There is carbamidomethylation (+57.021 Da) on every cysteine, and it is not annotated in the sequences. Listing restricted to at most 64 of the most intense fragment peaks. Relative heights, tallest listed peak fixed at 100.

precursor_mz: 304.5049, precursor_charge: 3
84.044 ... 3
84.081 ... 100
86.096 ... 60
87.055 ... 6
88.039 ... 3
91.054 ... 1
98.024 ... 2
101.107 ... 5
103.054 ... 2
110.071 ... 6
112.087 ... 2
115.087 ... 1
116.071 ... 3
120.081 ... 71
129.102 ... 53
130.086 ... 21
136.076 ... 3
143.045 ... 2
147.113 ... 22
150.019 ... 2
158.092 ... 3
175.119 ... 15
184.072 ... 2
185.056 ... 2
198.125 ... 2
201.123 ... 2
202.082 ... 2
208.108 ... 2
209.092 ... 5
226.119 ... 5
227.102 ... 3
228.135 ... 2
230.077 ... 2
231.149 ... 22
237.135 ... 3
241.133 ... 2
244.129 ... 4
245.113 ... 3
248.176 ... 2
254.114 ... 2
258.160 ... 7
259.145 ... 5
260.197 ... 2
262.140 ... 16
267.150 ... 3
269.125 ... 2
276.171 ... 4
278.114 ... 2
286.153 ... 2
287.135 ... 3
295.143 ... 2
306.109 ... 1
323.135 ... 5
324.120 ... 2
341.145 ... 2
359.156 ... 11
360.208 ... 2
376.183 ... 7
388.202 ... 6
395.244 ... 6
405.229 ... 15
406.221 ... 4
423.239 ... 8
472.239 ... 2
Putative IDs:
#1 KFFLNDK - firm
Precursor error: +1.8 ppm
Bond coverage: 5 of 6
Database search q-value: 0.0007
Protein match: Rhoptry neck protein RON8 (RON8, S8F1T4)
Taxon: Toxoplasma gondii
Precursor neutral mass: 910.493 Da
Ions assigned: 84.08 (imm K-17); 86.10 (imm L/I); 87.06 (imm N); 88.04 (imm D); 101.11 (a_1); 120.08 (imm F); 129.10 (y_1-18); 130.09 (y_1-17); 147.11 (y_1); 202.08 (int. ND-28); 228.14 (int. LN); 230.08 (int. ND); 244.13 (y_2-18); 245.11 (y_2-17); 248.18 (a_2); 258.16 (b_2-18); 259.15 (b_2-17); 262.14 (y_2); 267.15 (int. FF-28); 276.17 (b_2); 295.14 (int. FF); 359.16 (y_3-17); 376.18 (y_3); 395.24 (a_3); 405.23 (b_3-18); 423.24 (b_3); 472.24 (y_4-17)

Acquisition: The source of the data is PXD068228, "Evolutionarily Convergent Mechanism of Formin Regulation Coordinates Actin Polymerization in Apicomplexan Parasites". Origin (species): Toxoplasma gondii ME49. Digestion was done with trypsin. Spectra were acquired on Orbitrap Eclipse.